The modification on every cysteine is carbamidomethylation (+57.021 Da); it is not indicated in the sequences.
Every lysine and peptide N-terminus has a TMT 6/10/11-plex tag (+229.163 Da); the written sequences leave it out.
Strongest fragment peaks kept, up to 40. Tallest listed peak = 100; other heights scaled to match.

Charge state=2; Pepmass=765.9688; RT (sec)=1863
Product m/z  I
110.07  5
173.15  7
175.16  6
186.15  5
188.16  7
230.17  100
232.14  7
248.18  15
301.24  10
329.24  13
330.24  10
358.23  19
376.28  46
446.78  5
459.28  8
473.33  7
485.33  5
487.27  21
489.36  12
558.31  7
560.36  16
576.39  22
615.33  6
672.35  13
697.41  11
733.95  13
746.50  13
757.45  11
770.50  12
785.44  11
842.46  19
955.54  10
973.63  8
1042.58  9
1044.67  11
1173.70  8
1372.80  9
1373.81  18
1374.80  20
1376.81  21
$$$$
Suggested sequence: QEAGGLGISIK
How sure: high
Calculated mass: 1529.9183 Da; Cleavages seen: 10 of 10; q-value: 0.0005; Protein's organism: Homo sapiens
Peak labels: 230.17 intact tag | 330.24 a1 | 358.23 b1 | 376.28 y1 | 459.28 a2 | 487.27 b2 | 489.36 y2 | 558.31 b3 | 576.39 y3 | 615.33 b4 | 672.35 b5 | 746.50 y5 | 757.45 p-NH3 2+ | 785.44 b6 | 842.46 b7 | 955.54 b8 | 973.63 y8 | 1042.58 b9 | 1044.67 y9 | 1173.70 y10

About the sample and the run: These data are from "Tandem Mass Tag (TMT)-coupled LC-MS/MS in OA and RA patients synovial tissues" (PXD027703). The sample was prepared from Homo sapiens. Experimental condition: run type: fraction series; material: synovial tissue; mixed groups: rheumatoid arthritis pools and osteoarthritis pools; extract: high pH reversed-phase peptide fraction. Protease used: trypsin. For these measurements the instrument was Q Exactive and fragmentation was done by HCD.